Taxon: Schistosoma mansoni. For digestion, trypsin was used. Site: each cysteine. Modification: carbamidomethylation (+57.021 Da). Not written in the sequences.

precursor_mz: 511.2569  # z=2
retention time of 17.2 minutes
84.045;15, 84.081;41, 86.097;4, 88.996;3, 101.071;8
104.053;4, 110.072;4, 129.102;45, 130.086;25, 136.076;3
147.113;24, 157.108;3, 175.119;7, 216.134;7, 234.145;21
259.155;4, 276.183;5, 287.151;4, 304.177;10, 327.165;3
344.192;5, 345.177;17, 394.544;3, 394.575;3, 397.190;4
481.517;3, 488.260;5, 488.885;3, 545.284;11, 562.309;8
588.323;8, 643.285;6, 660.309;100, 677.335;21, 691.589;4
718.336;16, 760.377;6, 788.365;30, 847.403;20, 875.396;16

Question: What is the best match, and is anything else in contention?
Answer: RFPSGDQSK
Assignment confidence: confident, 99%

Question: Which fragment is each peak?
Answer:
84.045,imm(Q-NH3)
84.081,imm(K-NH3)
101.071,imm(Q)
129.102,y1-H2O
130.086,y1-NH3
147.113,y1
216.134,y2-H2O
234.145,y2
276.183,a2
287.151,b2-NH3
304.177,b2
344.192,y3-H2O
345.177,y3-NH3
488.260,b4
545.284,b5
643.285,b6-NH3
660.309,b6
718.336,y7
760.377,a7
788.365,b7
847.403,y8-H2O
875.396,b8